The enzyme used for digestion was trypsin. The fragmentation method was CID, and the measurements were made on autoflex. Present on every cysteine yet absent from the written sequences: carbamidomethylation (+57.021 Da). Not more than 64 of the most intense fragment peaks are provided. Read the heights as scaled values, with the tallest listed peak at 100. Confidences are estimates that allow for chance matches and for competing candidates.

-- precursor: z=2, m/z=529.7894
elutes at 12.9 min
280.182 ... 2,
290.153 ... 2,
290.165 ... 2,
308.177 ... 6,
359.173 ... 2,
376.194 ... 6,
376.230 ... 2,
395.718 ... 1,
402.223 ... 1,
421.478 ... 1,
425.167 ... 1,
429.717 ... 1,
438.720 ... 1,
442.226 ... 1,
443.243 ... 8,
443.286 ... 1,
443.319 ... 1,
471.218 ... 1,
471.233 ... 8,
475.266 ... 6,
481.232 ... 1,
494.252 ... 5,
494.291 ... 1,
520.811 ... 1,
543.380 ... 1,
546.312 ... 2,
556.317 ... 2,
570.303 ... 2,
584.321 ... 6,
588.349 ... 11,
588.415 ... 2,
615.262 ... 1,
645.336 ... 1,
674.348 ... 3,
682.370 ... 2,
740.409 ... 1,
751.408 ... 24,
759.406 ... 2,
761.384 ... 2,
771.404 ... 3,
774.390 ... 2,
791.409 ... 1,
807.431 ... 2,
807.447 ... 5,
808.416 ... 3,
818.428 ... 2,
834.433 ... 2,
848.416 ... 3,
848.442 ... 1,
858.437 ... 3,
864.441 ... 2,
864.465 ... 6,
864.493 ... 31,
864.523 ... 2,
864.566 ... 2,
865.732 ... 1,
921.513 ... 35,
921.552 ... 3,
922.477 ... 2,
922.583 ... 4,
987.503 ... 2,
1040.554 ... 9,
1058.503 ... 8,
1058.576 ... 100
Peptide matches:
* HGIYLVGSGR 0.99
Theoretical neutral mass: 1057.5669 Da; Precursor error: -2.5 ppm; Share of listed intensity explained: 68%; Backbone bonds with an ion: 7 of 9
Assigned peaks:
376.194 → y4
475.266 → y5 +V
588.349 → y6 +L
751.408 → y7 +Y
864.493 → y8 +I
921.513 → y9 +G
308.177 → b3 +HGI
471.233 → b4 +Y
584.321 → b5 +L
740.409 → b7 +VG
359.173 → y4-17
290.165 → b3-18
280.182 → a3
443.243 → a4
1058.576 → parent